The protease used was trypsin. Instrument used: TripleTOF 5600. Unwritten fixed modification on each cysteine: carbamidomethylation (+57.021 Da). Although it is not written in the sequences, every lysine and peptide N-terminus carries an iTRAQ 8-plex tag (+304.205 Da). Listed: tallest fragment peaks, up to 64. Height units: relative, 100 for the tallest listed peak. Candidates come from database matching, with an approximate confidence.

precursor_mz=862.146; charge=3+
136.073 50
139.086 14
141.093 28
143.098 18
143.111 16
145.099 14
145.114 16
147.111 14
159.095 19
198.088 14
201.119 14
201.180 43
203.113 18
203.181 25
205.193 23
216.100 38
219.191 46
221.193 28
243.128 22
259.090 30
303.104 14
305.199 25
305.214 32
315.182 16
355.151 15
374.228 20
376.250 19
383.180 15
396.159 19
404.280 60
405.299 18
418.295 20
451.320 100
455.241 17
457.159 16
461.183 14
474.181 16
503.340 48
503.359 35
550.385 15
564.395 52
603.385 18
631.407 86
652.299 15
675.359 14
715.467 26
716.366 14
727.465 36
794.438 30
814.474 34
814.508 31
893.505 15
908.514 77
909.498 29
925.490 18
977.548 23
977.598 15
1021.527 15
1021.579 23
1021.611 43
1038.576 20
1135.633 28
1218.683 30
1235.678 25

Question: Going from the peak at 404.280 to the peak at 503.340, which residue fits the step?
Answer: Gap 99.060: valine (V), residue mass 99.068.

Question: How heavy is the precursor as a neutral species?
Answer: In daltons, 2583.416, from (m/z − 1.00728) × 3.

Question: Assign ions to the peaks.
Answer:
immonium Y	136.073
intact tag	305.214
b1	404.280
y1	451.320
int. NTEE	474.181
b2	503.340
y2	564.395
b3	631.407
y3	727.465
y4	814.508
b5	908.514
y5	977.548
b6	1021.611
b7	1135.633
b8-H2O	1218.683

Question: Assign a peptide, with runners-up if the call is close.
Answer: VVQYNINTEELYSYLK (prob. 0.99)

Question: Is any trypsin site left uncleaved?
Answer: No.